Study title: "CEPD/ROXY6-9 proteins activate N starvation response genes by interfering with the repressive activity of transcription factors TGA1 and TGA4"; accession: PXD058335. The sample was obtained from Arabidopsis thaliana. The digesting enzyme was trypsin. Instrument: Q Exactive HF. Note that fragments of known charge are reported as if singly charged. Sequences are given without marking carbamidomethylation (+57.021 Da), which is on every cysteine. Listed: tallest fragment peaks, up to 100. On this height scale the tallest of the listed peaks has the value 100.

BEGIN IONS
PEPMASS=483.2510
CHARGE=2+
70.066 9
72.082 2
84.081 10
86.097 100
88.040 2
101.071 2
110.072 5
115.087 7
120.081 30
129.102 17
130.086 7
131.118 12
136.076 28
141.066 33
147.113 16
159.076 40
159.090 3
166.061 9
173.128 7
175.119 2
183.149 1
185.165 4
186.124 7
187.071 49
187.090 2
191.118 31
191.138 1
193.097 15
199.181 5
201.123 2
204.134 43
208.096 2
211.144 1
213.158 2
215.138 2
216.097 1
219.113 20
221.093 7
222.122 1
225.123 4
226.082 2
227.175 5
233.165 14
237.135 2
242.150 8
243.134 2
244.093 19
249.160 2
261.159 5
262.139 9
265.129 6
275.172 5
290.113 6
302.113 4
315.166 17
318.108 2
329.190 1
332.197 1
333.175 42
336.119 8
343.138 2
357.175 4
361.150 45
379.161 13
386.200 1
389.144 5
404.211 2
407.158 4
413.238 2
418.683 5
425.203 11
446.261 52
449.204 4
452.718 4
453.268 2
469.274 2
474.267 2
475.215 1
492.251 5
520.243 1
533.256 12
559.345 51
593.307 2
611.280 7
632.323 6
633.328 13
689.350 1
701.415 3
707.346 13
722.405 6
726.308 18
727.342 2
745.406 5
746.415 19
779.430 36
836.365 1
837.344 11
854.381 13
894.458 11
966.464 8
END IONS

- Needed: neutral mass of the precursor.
  By the relation M = (m/z − 1.00728) × 2, M is 964.487 Da.

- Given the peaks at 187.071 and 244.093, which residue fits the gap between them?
  The gap amounts to 57.022; the matching residue is glycine (G) at residue mass 57.021.

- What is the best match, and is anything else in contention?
  ADGYILEGK
Match confidence: 99%

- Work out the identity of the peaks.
  84.081 = K-17 immonium, 86.097 = L/I immonium, 88.040 = D immonium, 129.102 = y1-18, 130.086 = y1-17, 136.076 = Y immonium, 147.113 = y1, 159.076 = a2, 186.124 = y2-18, 187.071 = b2, 193.097 = int GY-28, 199.181 = int IL-28, 204.134 = y2, 215.138 = int LE-28, 216.097 = a3, 221.093 = int GY, 225.123 = int LE-18, 226.082 = b3-18, 227.175 = int IL, 243.134 = int LE, 244.093 = b3, 315.166 = y3-18, 333.175 = y3, 336.119 = int DGY, 379.161 = a4, 389.144 = b4-18, 407.158 = b4, 413.238 = int ILEG, 446.261 = y4, 449.204 = int DGYI, 520.243 = b5, 559.345 = y5, 633.328 = b6, 722.405 = y6, 779.430 = y7, 894.458 = y8

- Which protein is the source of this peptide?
  Small ribosomal subunit protein eS8z (RPS8A, Q93VG5), residues 196 to 204; it is shared, with other genes numbering 2.

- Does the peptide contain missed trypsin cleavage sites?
  Missed sites: 0.